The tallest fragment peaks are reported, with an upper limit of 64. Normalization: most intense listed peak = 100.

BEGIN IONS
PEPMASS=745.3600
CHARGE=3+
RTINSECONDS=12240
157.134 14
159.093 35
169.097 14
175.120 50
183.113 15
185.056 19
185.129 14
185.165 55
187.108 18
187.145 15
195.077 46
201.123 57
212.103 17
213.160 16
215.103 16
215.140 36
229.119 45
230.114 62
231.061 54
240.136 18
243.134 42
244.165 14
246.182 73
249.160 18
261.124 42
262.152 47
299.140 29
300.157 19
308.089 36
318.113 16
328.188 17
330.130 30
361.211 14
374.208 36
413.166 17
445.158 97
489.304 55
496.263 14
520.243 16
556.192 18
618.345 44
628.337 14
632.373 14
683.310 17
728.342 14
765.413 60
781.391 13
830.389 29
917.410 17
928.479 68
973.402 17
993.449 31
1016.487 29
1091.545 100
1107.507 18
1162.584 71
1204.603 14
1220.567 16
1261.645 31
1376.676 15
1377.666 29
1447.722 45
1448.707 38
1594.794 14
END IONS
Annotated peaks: y2 +VK = 246.182, y3 +D = 361.211, y4 +K = 489.304, y5 +E = 618.345, y6 +F = 765.413, y7 +Y = 928.479, y8 +Y = 1091.545, y9 +A = 1162.584, y10 +V = 1261.645, y11 +D = 1376.676, y12 +A = 1447.722, b2 +TQ = 230.114, y6-H2O^2 = 374.208, b2-H2O = 212.103, int. DIA = 300.157, int. VDI = 328.188, int. DVD = 330.130, int. FEKD = 520.243
Call: TQNDVDIADVAYYFEKDVK with an M+1 precursor
How sure: low, 50%
Not ruled out: TQN[+0.9840]DVDIADVAYYFEKDVK - low, 40%
Protein match: Epithelial cell adhesion molecule (EPCAM, P16422)
Position in protein: 203-221
Species: Homo sapiens
Neutral mass: 2233.058 Da (M+1 peak)

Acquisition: The analysed material came from Homo sapiens. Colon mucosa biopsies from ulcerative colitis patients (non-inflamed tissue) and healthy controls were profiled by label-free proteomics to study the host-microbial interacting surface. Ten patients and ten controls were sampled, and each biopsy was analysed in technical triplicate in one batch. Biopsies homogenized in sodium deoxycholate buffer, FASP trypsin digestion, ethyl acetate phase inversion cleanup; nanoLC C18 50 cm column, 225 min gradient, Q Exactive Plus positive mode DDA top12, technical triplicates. Sample conditions: material: colon mucosa biopsy (sigmoid); clinical group: ulcerative colitis (non-inflamed tissue); method: nanoLC C18, Q Exactive Plus, positive DDA, label-free. Protease: trypsin. Precursor fragmentation: HCD.